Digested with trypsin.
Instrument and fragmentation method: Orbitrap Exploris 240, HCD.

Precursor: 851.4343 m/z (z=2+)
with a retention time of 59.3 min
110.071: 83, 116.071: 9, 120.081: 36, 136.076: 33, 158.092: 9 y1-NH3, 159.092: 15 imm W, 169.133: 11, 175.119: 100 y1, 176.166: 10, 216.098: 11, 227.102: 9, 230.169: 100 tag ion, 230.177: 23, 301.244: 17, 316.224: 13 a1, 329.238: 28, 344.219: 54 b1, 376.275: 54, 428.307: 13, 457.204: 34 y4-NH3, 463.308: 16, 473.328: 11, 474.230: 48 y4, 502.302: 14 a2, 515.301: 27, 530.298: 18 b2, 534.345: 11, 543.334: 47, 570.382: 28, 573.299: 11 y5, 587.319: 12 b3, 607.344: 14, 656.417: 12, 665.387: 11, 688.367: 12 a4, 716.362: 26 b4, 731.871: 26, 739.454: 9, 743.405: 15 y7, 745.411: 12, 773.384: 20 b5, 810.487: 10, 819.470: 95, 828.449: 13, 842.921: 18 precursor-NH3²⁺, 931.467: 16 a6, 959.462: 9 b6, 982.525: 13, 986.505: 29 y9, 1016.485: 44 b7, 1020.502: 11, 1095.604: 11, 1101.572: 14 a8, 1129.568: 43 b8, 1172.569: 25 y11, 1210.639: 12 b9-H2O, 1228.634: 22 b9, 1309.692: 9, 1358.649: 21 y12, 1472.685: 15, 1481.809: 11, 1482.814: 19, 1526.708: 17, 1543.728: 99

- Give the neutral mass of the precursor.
  Result 1700.854 Da; calc: (m/z − 1.00728) × 2.

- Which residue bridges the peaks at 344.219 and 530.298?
  Taking the difference yields 186.079, in agreement with tryptophan (W), residue mass 186.079.

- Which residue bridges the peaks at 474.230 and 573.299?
  With a residue mass of 99.068, valine (V) matches the gap of 99.069.

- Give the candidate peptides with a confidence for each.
  [TMT6plex]-NWGEGWGLVPSDR
How sure: 0.99